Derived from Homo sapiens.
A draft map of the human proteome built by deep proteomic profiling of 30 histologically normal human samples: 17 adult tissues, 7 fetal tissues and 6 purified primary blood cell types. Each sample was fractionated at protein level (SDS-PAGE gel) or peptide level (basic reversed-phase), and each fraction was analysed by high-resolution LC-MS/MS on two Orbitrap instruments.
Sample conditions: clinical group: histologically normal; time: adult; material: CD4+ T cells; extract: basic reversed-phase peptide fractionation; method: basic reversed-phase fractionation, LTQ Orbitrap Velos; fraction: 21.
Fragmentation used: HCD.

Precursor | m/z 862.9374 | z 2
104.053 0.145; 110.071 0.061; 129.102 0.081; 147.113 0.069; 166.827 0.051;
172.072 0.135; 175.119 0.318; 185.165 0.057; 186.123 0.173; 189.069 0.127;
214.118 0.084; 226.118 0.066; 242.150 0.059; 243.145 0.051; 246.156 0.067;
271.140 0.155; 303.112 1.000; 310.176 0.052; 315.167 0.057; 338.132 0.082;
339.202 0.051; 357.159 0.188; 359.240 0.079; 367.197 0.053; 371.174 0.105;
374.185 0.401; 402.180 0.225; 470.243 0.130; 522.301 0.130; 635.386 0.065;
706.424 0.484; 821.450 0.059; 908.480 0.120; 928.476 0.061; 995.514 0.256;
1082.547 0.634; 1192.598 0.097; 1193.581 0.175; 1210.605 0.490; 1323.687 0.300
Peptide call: MGNVLQSSSDAIYLAR
Certainty: 99%
Competing matches: none
Elemental formula: C73H121N21O25S
Theoretical neutral mass: 1723.8563 Da
Error: +2.3 ppm
Bond coverage: 14 of 15
Protein's organism: Homo sapiens
Neutral mass: 1723.860 Da
Order not fixed by the main ion series: M1-G2
Fragment matches: 104.053 (imm M), 172.072 (int(GN)), 175.119 (y1), 186.123 (int(NV-CO)), 189.069 (b2), 214.118 (int(NV)), 242.150 (int(LQ)), 246.156 (y2), 271.140 (int(GNV)), 303.112 (b3), 359.240 (y3), 374.185 (a4), 402.180 (b4), 522.301 (y4), 635.386 (y5), 706.424 (y6), 821.450 (y7), 908.480 (y8), 995.514 (y9), 1082.547 (y10), 1192.598 (y11-H2O), 1193.581 (y11-NH3), 1210.605 (y11), 1323.687 (y12)